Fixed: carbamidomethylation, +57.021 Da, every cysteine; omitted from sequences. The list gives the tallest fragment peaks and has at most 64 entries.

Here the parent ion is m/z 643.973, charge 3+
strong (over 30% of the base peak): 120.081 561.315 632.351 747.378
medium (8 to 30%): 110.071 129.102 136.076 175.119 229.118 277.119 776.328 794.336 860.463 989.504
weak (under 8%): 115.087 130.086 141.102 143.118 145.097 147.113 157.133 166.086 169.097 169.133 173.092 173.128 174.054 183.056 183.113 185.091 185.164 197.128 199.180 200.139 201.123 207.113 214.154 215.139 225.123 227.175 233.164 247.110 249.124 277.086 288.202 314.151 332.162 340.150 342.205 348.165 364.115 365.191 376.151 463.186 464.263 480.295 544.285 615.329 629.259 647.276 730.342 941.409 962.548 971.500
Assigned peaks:
175.12	y1 +R
365.19	y2 +W[+3.9949]
464.26	y3 +V
561.32	y4 +P
632.35	y5 +A
747.38	y6 +D
860.46	y7 +L
989.50	y8 +E
247.11	b2 +VM[+15.9949]
376.15	b3 +E
463.19	b4 +S
647.28	b6 +PS
794.34	b7 +F
941.41	b8 +F
544.29	y4-NH3
615.33	y5-NH3
971.50	y8-H2O
183.11	b2-CH4SO
629.26	b6-H2O
730.34	b7-CH4SO
776.33	b7-H2O
141.10	int. AP-CO
169.10	int. AP
169.13	int. PV-CO
185.09	int. SP
197.13	int. PV
201.12	int. LD-CO
229.12	int. LD
249.12	int. FE-CO
277.09	int. M[+15.9949]E
277.12	int. FE
314.15	int. PSF-H2O
332.16	int. PSF
364.12	int. M[+15.9949]ES
120.08	Imm-F
Peptide call: VM[+15.9949]ESPSFFELDAPVW[+3.9949]R (90%)
Modified residues: oxidation on M2 and oxidation to kynurenine on W15 | Calculated mass: 1928.8979 Da | Explained intensity: 76% | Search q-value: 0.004 | Species: Spodoptera frugiperda | Measured neutral mass: 1928.897 Da

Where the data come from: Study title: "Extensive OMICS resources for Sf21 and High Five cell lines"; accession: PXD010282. Species listed for the study: Spodoptera frugiperda and Trichoplusia ni. The sample: strain: Sf21; material: cells; extract: tryptic peptides, high pH reversed-phase prefractionated; method: MaxQuant Andromeda peak list, HCD FTMS. The proteins had been digested by trypsin. Where isotope peaks gave a fragment's charge, it was converted to its singly charged m/z.